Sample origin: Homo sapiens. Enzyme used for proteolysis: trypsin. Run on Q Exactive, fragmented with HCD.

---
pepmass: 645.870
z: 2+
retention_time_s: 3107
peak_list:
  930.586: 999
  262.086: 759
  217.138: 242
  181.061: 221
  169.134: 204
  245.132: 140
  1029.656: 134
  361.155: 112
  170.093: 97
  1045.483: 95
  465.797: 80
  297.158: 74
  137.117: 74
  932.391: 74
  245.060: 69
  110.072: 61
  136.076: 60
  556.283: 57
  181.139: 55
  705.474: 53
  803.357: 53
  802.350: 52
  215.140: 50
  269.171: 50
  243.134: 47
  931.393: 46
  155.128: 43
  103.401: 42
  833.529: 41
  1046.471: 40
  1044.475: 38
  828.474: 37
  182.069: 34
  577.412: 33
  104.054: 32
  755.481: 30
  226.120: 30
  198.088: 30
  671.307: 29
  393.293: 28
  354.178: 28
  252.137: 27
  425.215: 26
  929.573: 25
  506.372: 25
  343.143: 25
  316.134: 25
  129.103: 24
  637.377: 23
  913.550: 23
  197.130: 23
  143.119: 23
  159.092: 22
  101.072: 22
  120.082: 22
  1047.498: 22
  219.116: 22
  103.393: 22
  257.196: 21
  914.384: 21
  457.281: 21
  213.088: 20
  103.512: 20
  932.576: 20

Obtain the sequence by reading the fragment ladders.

Converting the precursor at m/z 645.870 (2+) to neutral mass gives 1289.725 Da.

y-ion series, C-terminus onward, starting at 19.018 (water plus a proton):
y1 181.139: +162.121 = R(+6.02)
y3 393.293: +212.154 = possibly L/I + V
y4 506.372: +113.079 = L/I
y5 577.412: +71.040 = A
y6 705.474: +128.062 = Q
y7 833.529: +128.055 = Q
y8 930.586: +97.057 = P
y9 1029.656: +99.070 = V
Interval from the last y ion to the full peptide (MH+): 261.08 = possibly M(+15.99) + N

b-ion ladder, read starting at the N-terminus, from a single proton (1.007):
b2 262.086: +261.079 = possibly M(+15.99) + N
b3 361.155: +99.069 = V

That gives [gap 261.079]VPQQAL[gap 212.154]R[Label:13C(6)]; these steps do not settle the rest. Leu and Ile weigh the same, so both are written L.

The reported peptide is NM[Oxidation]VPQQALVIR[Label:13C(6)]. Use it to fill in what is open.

NM[Oxidation] accounts for the 261.079 gap (calc. 261.078).
VI accounts for the 212.154 gap (calc. 212.152).
The whole peptide comes to 1289.722 Da, against 1289.725 measured.

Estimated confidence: very high
Peak assignments:
930.59	y8
262.09	b2
169.13	internal-VP-28
1029.66	y9
361.16	b3
465.80	y8^2
297.16	b3-64
245.06	b2-17
181.14	y1
705.47	y6
833.53	y7
577.41	y5
104.05	imm(M)
226.12	internal-PQ
198.09	b2-64
393.29	y3
354.18	internal-PQQ
425.22	internal-PQQA
506.37	y4
343.14	b3-18
913.55	y8-17
197.13	internal-VP
101.07	imm(Q)
457.28	y8-17^2